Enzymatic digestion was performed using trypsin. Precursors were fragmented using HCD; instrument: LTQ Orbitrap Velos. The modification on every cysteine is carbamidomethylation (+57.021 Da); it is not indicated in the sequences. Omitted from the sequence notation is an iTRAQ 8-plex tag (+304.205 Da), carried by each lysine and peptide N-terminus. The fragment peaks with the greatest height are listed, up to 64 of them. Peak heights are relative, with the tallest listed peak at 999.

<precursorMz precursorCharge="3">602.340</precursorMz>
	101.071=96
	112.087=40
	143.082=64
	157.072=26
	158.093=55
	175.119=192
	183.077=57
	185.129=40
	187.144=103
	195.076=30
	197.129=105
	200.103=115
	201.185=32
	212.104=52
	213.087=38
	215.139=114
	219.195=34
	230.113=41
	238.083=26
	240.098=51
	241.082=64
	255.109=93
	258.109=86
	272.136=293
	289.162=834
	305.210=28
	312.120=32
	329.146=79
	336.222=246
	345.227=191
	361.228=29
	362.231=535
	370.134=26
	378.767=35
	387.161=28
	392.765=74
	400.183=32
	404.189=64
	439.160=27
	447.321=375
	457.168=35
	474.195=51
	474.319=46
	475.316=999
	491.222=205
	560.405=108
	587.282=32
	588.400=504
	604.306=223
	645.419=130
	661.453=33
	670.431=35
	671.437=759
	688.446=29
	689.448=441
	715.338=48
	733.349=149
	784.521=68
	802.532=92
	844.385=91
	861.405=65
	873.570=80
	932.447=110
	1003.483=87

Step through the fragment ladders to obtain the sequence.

Precursor m/z = 602.340, charge = 3+, neutral mass = 1803.998 Da.

Starting from water plus a proton (19.018), the y series reads from the C-terminus:
y1 175.119: +156.101 = R
y2 289.162: +114.043 = N
y3 404.189: +115.027 = D
y4 491.222: +87.033 = S
y5 604.306: +113.084 = L/I
y6 733.349: +129.043 = E
y7 861.405: +128.056 = Q
y8 932.447: +71.042 = A
y9 1003.483: +71.036 = A
Delta mass, final y ion to intact peptide (MH+): 801.52 = a gap of unknown composition

Starting from a proton (1.007), the b series reads from the N-terminus:
b1 362.231: +361.224 = G with the terminal +304.21
b2 475.316: +113.085 = L/I
b3 588.400: +113.084 = L/I
b4 689.448: +101.048 = T
b5 802.532: +113.084 = L/I
b6 873.570: +71.038 = A

So the match is GLITIAAQELSDNR, and its mass works out to 1804.000 Da. The mass differences alone cannot distinguish L from I.

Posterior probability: 99%
Ion assignments:
101.071 → imm. Q
112.087 → imm. R-NH3
143.082 → internal-AA
158.093 → y1-NH3
175.119 → y1
185.129 → internal-IA
187.144 → internal-IT-CO
197.129 → internal-IT-H2O
200.103 → internal-AQ
215.139 → internal-IT
230.113 → internal-QE-CO
240.098 → internal-QE-H2O
258.109 → internal-QE
272.136 → y2-NH3
289.162 → y2
305.210 → whole tag
329.146 → internal-AQE
362.231 → b1
387.161 → y3-NH3
400.183 → internal-AAQE
404.189 → y3
447.321 → a2
474.195 → y4-NH3
475.316 → b2
491.222 → y4
560.405 → a3
587.282 → y5-NH3
588.400 → b3
604.306 → y5
661.453 → a4
671.437 → b4-H2O
689.448 → b4
715.338 → y6-H2O
733.349 → y6
784.521 → b5-H2O
802.532 → b5
844.385 → y7-NH3
861.405 → y7
873.570 → b6
932.447 → y8
1003.483 → y9